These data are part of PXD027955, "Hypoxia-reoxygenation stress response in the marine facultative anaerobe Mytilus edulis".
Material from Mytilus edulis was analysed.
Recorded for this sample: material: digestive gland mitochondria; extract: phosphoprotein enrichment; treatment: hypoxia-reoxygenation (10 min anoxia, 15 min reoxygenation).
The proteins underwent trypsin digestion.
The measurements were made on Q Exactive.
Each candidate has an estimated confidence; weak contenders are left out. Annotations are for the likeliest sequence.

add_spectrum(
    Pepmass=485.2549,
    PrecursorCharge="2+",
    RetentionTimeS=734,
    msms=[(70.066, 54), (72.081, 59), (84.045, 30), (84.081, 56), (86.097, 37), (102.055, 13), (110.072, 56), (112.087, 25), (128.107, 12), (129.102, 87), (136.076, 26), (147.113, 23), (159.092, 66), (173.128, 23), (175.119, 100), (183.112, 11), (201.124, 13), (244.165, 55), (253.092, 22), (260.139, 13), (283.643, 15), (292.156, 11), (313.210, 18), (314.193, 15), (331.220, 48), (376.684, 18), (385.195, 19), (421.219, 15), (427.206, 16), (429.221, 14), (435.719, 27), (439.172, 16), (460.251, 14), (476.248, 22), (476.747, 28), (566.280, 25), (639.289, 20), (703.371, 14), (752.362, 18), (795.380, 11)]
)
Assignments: 175.12 y1 | 331.22 y2 | 292.16 y4²⁺ | 385.20 y5²⁺ | 435.72 y6²⁺ | 201.12 b2 | 639.29 b5 | 795.38 b6 | 313.21 y2-H2O | 314.19 y2-NH3 | 429.22 y3-NH3 | 566.28 y4-NH3 | 283.64 y4-NH3²⁺ | 752.36 y5-NH3 | 376.68 y5-NH3²⁺ | 427.21 y6-NH3²⁺ | 183.11 b2-H2O | 173.13 a2 | 476.25 precursor-H2O²⁺ | 253.09 int HD | 439.17 int WHD | 72.08 imm V | 110.07 imm H | 112.09 imm R-NH3 | 159.09 imm W
Ranked matches:
  VTWHDRR (prob. 99%)
Modifications: none; Theoretical neutral mass: 968.4940 Da; Explained intensity: 59%; Cleavages seen: 5 of 6; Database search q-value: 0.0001; Precursor neutral mass: 968.495 Da